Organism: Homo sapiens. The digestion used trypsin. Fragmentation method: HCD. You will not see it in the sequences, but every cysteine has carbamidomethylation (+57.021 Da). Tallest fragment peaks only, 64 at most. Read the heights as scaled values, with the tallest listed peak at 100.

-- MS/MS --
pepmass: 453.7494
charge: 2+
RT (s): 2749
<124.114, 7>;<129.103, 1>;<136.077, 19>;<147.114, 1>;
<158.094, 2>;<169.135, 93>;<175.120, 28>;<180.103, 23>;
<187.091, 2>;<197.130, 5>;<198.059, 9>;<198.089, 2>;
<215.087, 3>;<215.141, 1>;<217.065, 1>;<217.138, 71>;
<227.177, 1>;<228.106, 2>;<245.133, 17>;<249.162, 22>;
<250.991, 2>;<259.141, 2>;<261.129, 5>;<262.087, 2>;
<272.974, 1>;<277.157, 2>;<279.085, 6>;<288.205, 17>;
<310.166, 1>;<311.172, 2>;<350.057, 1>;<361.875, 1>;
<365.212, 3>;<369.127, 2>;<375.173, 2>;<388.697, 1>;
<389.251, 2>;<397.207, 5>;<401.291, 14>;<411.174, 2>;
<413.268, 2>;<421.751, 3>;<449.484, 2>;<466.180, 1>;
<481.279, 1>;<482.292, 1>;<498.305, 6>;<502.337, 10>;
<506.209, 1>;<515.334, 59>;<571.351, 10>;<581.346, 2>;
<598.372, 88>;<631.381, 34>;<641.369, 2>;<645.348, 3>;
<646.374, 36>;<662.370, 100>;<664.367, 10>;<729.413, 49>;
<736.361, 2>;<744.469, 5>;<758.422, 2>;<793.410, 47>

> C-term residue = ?
R = arginine.

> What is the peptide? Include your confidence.
1. LMM(+15.99)NLLR	highly likely, 95%

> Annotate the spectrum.
158.094 -> y1-NH3; 175.120 -> y1; 217.138 -> a2; 227.177 -> internal-LL; 245.133 -> b2; 262.087 -> internal-M(+15.99)N; 279.085 -> internal-MM(+15.99); 288.205 -> y2; 365.212 -> y6-CH4SO(2+); 375.173 -> internal-M(+15.99)NL; 388.697 -> y6-NH3(2+); 397.207 -> y6(2+); 401.291 -> y3; 421.751 -> prec-CH4SO(2+); 498.305 -> y4-NH3; 506.209 -> b4; 515.334 -> y4; 598.372 -> y5-CH4SO; 645.348 -> y5-NH3; 662.370 -> y5; 729.413 -> y6-CH4SO; 793.410 -> y6

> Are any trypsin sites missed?
The peptide contains none.

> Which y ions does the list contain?
y1, y2, y3, y4, y5 and y6.